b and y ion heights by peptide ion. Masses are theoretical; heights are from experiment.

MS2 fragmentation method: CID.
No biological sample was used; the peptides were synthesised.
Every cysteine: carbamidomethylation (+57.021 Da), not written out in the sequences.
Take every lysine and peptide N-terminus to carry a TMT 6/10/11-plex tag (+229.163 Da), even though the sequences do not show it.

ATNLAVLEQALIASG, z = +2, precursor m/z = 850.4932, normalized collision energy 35
659.37 <10> <y7>
700.42 <20> <b5>
788.41 <20> <y8>
799.49 <100> <b6>
901.50 <30> <y9>
912.57 <50> <b7>
1041.61 <30> <b8>
1169.67 <20> <b9>
1240.71 <20> <b10>
1353.79 <30> <b11>

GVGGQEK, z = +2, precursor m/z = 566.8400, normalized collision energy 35
287.19 <43> <b1>
345.70 <4> <y4++>
374.21 <3> <y5++>
376.28 <97> <y1>
386.26 <46> <b2>
423.75 <4> <y6++>
443.28 <23> <b3>
500.30 <20> <b4>
505.32 <42> <y2>
628.36 <26> <b5>
633.38 <9> <y3>
690.40 <30> <y4>
747.42 <100> <y5>
757.40 <67> <b6>
846.49 <33> <y6>

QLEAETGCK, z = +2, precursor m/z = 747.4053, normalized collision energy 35
358.23 <70> <b1>
376.28 <36> <y1>
412.21 <2> <y5++>
471.31 <35> <b2>
536.31 <18> <y2>
568.79 <2> <y8++>
593.33 <44> <y3>
600.36 <95> <b3>
671.39 <32> <b4>
694.38 <79> <y4>
800.44 <64> <b5>
823.42 <32> <y5>
894.46 <91> <y6>
901.48 <29> <b6>
958.50 <10> <b7>
1023.50 <66> <y7>
1118.53 <24> <b8>
1136.58 <100> <y8>

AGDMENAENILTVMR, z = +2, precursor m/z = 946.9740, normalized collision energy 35
301.21 <6> <b1>
306.16 <3> <y2>
358.23 <6> <b2>
405.23 <4> <y3>
473.26 <100> <b3>
488.27 <2> <y8++>
506.28 <11> <y4>
604.30 <16> <b4>
619.36 <12> <y5>
645.33 <3> <y11++>
710.85 <7> <y12++>
732.44 <11> <y6>
733.34 <34> <b5>
768.36 <2> <y13++>
796.87 <1> <y14++>
846.49 <38> <y7>
847.38 <39> <b6>
918.42 <27> <b7>
975.53 <10> <y8>
1046.57 <22> <y9>
1047.46 <38> <b8>
1160.61 <34> <y10>
1161.50 <43> <b9>
1274.59 <20> <b10>
1289.65 <13> <y11>
1387.67 <19> <b11>
1420.69 <96> <y12>
1488.72 <5> <b12>
1535.72 <4> <y13>
1587.79 <3> <b13>
1592.74 <11> <y14>
1718.83 <18> <b14>

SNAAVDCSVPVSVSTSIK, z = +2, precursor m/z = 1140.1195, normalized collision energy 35
376.28 <17> <y1>
431.25 <10> <b2>
489.36 <8> <y2>
502.28 <16> <b3>
573.32 <32> <b4>
573.85 <6> <y9++>
576.39 <12> <y3>
672.39 <28> <b5>
677.44 <11> <y4>
746.92 <3> <y12++>
764.47 <42> <y5>
787.41 <100> <b6>
863.54 <11> <y6>
947.45 <18> <b7>
950.57 <37> <y7>
982.02 <1> <y17++>
1034.48 <59> <b8>
1049.64 <6> <y8>
1146.69 <73> <y9>
1230.60 <4> <b10>
1245.76 <13> <y10>
1329.67 <21> <b11>
1332.79 <12> <y11>
1416.70 <7> <b12>
1492.82 <61> <y12>
1515.77 <9> <b13>
1602.80 <3> <b14>
1607.85 <26> <y13>
1703.85 <2> <b15>
1706.92 <11> <y14>
1777.96 <5> <y15>
1790.88 <3> <b16>
1848.99 <3> <y16>
1903.96 <6> <b17>
1963.04 <1> <y17>

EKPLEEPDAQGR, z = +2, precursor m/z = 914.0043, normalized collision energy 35
359.21 <6> <b1>
360.20 <2> <y3>
431.24 <100> <y4>
507.75 <1> <y9++>
546.26 <4> <y5>
592.85 <10> <b6++>
641.38 <2> <b7++>
643.32 <76> <y6>
698.89 <31> <b8++>
716.47 <59> <b2>
734.41 <44> <b9++>
772.36 <37> <y7>
798.44 <16> <b10++>
813.52 <3> <b3>
826.95 <16> <b11++>
901.40 <3> <y8>
926.61 <7> <b4>
1014.49 <2> <y9>
1055.65 <54> <b5>
1111.54 <66> <y10>
1184.69 <75> <b6>
1281.75 <1> <b7>
1396.77 <96> <b8>
1467.81 <3> <b9>
1468.80 <9> <y11>
1595.87 <3> <b10>
1652.89 <7> <b11>

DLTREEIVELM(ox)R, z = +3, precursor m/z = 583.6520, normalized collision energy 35
345.20 <17> <b1>
487.26 <50> <b6++>
657.86 <100> <b9++>
702.88 <17> <y11++>
714.40 <33> <b10++>
787.92 <33> <b11++>

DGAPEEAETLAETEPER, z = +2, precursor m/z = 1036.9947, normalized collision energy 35
345.20 <23> <b1>
401.21 <29> <y3>
402.22 <25> <b2>
472.74 <4> <y8++>
473.26 <57> <b3>
530.26 <3> <y4>
570.31 <3> <b4>
587.78 <1> <y10++>
631.30 <26> <y5>
699.35 <19> <b5>
760.35 <8> <y6>
800.87 <7> <y14++>
828.39 <31> <b6>
831.38 <17> <y7>
864.90 <2> <y16++>
899.43 <15> <b7>
944.47 <9> <y8>
1028.47 <10> <b8>
1045.52 <18> <y9>
1129.52 <11> <b9>
1174.56 <11> <y10>
1242.61 <13> <b10>
1245.60 <33> <y11>
1313.64 <16> <b11>
1374.64 <21> <y12>
1442.68 <26> <b12>
1503.68 <5> <y13>
1543.73 <5> <b13>
1600.73 <100> <y14>
1671.77 <8> <y15>
1672.78 <29> <b14>
1728.79 <38> <y16>
1898.87 <5> <b16>

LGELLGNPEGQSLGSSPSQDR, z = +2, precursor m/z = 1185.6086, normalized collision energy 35
343.25 <4> <b1>
400.28 <7> <b2>
418.20 <1> <y3>
529.32 <51> <b3>
602.29 <22> <y5>
642.40 <43> <b4>
689.32 <12> <y6>
722.84 <2> <y14++>
755.49 <43> <b5>
776.35 <8> <y7>
812.51 <25> <b6>
833.37 <28> <y8>
926.55 <91> <b7>
946.46 <11> <y9>
1023.60 <4> <b8>
1033.49 <24> <y10>
1152.65 <41> <b9>
1161.55 <7> <y11>
1209.67 <5> <b10>
1218.57 <56> <y12>
1337.73 <18> <b11>
1347.61 <5> <y13>
1424.76 <9> <b12>
1444.67 <100> <y14>
1537.84 <16> <b13>
1558.71 <21> <y15>
1594.86 <9> <b14>
1615.73 <69> <y16>
1681.90 <11> <b15>
1728.81 <22> <y17>
1768.93 <11> <b16>
1841.90 <15> <y18>
1953.01 <2> <b18>
1970.94 <2> <y19>

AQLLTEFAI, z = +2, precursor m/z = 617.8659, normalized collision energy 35
542.35 <20> <b3>
580.30 <40> <y5>
655.43 <40> <b4>
756.48 <40> <b5>
885.52 <100> <b6>
1032.59 <60> <b7>
1103.63 <20> <b8>

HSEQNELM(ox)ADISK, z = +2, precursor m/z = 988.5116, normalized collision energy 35
367.23 <15> <b1>
376.28 <16> <y1>
454.26 <8> <b2>
455.25 <2> <y6++>
463.31 <23> <y2>
576.39 <100> <y3>
583.30 <20> <b3>
691.42 <17> <y4>
711.36 <13> <b4>
757.36 <1> <b11++>
762.46 <18> <y5>
800.88 <1> <b12++>
825.41 <10> <b5>
909.49 <19> <y6>
954.45 <24> <b6>
1022.58 <10> <y7>
1067.53 <24> <b7>
1151.62 <10> <y8>
1214.57 <8> <b8>
1265.66 <6> <y9>
1285.60 <6> <b9>
1393.72 <8> <y10>
1400.63 <40> <b10>
1513.72 <8> <b11>
1522.76 <3> <y11>
1600.75 <4> <b12>
1609.79 <9> <y12>

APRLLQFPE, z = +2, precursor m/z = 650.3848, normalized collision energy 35
245.11 <41> <y2>
301.21 <23> <b1>
390.77 <6> <b5++>
392.18 <17> <y3>
398.26 <1> <b2>
451.76 <1> <y7++>
454.80 <31> <b6++>
500.28 <2> <y8++>
520.24 <24> <y4>
528.33 <100> <b7++>
554.36 <6> <b3>
576.86 <20> <b8++>
633.32 <17> <y5>
667.45 <2> <b4>
746.41 <3> <y6>
780.53 <7> <b5>
908.59 <25> <b6>
999.56 <39> <y8>
1055.66 <38> <b7>

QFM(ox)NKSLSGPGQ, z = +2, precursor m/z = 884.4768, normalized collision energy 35
301.15 <9> <y3>
358.23 <21> <b1>
445.20 <9> <y5>
505.30 <11> <b2>
558.29 <5> <y6>
605.84 <9> <b6++>
632.33 <4> <y10++>
645.32 <5> <y7>
652.33 <6> <b3>
662.38 <30> <b7++>
705.87 <54> <y11++>
734.41 <50> <b9++>
766.38 <11> <b4>
782.93 <8> <b10++>
811.44 <100> <b11++>
1002.58 <9> <y8>
1116.62 <11> <y9>
1123.63 <9> <b5>
1210.67 <6> <b6>
1263.66 <3> <y10>
1323.75 <10> <b7>
1410.72 <15> <y11>
1467.80 <7> <b9>